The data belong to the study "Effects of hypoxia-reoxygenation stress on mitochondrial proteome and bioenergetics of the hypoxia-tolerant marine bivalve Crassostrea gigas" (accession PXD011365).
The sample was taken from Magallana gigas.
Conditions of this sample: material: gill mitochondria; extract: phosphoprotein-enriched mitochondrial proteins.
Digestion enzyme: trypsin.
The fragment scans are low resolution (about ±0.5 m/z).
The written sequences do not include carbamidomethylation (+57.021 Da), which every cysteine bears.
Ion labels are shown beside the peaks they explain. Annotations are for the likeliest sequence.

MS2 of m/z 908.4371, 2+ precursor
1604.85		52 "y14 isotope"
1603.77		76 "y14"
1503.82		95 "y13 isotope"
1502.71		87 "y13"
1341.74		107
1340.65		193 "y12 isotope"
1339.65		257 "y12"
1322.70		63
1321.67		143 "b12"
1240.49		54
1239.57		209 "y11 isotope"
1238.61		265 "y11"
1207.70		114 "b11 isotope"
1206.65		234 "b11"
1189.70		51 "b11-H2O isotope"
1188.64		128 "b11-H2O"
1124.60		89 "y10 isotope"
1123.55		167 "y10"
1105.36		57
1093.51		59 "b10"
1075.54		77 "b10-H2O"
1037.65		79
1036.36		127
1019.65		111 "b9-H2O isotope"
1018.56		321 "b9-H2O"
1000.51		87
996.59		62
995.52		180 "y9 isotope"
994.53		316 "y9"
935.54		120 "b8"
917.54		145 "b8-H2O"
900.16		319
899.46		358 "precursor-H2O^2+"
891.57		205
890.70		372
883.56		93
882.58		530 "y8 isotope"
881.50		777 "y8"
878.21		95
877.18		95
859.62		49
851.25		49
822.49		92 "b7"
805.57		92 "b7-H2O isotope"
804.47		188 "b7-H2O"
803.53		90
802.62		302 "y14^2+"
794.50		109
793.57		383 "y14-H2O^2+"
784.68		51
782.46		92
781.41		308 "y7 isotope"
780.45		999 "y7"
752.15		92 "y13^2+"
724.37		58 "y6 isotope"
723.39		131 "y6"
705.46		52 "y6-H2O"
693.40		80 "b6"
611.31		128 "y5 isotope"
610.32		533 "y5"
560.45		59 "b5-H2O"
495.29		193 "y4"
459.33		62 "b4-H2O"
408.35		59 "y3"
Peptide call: VLTYTDELTGLDSTCK
Confidence: 0.99
PTMs: only the fixed ones | Bonds covered: 12 of 15 | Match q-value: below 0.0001 | Neutral mass: 1814.860 Da